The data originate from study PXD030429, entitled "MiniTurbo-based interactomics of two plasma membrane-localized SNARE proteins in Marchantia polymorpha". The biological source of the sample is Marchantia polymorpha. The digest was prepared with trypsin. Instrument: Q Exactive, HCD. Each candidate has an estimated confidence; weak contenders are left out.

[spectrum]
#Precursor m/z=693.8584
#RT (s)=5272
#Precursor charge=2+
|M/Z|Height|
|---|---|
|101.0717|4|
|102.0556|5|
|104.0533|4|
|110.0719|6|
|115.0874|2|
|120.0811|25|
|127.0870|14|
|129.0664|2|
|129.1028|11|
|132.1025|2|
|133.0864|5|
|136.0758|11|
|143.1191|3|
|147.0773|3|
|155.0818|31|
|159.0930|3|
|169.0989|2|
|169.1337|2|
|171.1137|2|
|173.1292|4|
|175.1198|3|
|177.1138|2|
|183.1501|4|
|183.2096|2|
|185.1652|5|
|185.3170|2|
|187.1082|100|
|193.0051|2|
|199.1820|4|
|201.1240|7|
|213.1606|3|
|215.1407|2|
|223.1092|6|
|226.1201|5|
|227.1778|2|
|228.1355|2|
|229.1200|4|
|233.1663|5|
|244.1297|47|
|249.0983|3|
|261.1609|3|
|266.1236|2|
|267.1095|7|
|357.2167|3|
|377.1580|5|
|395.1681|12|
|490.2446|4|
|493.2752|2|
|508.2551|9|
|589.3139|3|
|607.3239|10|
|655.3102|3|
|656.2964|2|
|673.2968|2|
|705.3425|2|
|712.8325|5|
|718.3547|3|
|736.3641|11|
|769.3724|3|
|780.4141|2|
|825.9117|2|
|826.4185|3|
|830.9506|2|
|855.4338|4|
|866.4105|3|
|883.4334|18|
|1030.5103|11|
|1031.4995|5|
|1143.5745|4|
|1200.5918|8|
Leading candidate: EHQIVEFFLGPA [0.99]
Mods: none; Theoretical neutral mass: 1385.6980 Da; Mass error: +3.1 ppm; Bond coverage: 9 of 11; Neutral mass: 1385.702 Da; Peptide ends: one end was not made by the enzyme; Residues the ladder does not order: E1-H2, P11-A12
Annotation:
101.0717  immonium Q
102.0556  a1
110.0719  immonium H
120.0811  immonium F
127.0870  int. GP-CO
143.1191  int. LG-CO
155.0818  int. GP
169.0989  y2-H2O
171.1137  int. LG
185.1652  int. IV-CO
187.1082  y2
201.1240  int. VE-CO
213.1606  int. IV
226.1201  y3-H2O
229.1200  int. VE
233.1663  int. FL-CO
244.1297  y3
249.0983  b2-H2O
261.1609  int. FL
266.1236  int. HQ
267.1095  b2
357.2167  y4
377.1580  b3-H2O
395.1681  b3
490.2446  b4-H2O
508.2551  b4
589.3139  b5-H2O
607.3239  b5
718.3547  b6-H2O
736.3641  b6
855.4338  a7
866.4105  b7-NH3
883.4334  b7
1030.5103  b8
1143.5745  b9
1200.5918  b10